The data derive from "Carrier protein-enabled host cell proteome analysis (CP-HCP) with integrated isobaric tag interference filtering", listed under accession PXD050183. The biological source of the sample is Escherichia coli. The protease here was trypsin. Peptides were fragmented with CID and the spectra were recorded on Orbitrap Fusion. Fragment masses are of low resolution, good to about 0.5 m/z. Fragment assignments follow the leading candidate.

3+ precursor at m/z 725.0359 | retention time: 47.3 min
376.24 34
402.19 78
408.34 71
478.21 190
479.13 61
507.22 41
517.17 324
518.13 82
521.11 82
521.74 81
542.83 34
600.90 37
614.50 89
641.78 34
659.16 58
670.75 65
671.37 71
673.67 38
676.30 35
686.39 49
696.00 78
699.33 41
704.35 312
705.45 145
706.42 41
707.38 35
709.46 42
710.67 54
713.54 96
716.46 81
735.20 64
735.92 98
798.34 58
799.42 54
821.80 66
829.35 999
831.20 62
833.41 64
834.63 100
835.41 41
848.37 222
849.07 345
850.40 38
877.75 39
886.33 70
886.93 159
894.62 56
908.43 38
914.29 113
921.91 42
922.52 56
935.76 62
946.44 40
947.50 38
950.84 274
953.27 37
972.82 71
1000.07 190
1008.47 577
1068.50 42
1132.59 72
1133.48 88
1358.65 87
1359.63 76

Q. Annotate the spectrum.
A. 402.19 (b2+), 478.21 (y4+), 479.13 (y4+ isotope), 517.17 (b3+), 518.13 (b3+ isotope), 521.11 (b8++), 614.50 (b9++), 686.39 (y6-H2O+), 704.35 (y6+), 705.45 (y6+ isotope), 798.34 (b6-NH3+), 829.35 (y14++), 833.41 (y7+), 848.37 (b13++), 886.93 (y15++), 921.91 (b14++), 946.44 (y8+), 950.84 (b15++), 1000.07 (b16++), 1132.59 (y9+), 1358.65 (y11+), 1359.63 (y11+ isotope)

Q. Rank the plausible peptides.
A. [+229.1629]-GDDAARPEWLEPEFGVR
Chance of being right: 99%

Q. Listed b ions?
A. b2, b3, b8, b9, b13, b14, b15 and b16.